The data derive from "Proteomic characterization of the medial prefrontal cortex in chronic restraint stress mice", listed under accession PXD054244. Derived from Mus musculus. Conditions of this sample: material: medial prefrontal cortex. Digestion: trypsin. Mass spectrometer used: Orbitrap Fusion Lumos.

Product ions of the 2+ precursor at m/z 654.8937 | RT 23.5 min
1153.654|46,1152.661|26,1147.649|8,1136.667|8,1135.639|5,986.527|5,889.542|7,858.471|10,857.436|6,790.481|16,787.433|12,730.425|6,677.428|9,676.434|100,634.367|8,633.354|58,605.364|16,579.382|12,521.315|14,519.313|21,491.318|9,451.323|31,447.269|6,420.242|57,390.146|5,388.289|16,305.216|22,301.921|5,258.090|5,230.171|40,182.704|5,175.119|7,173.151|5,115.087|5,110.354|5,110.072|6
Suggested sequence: [TMTpro]-DVNPGAK[TMTpro] (secure)
PTMs: a TMTpro tag on the N-terminus and a TMTpro tag on K7
Precursor mass error: +2.6 ppm
Explained intensity: 60%
Backbone bonds with an ion: 6 of 6
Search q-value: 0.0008
Source protein: Serine/arginine repetitive matrix protein 2 (Srrm2, Q8BTI8)
Precursor neutral mass: 1307.773 Da
Order not shown by the fragments: none
Assigned peaks: y1 at 451.323, y3 at 579.382, y4 at 676.434, y5 at 790.481, y6 at 889.542, b1 at 420.242, b2 at 519.313, b3 at 633.354, b5 at 787.433, b6 at 858.471, a2 at 491.318, a3 at 605.364, intact tag at 305.216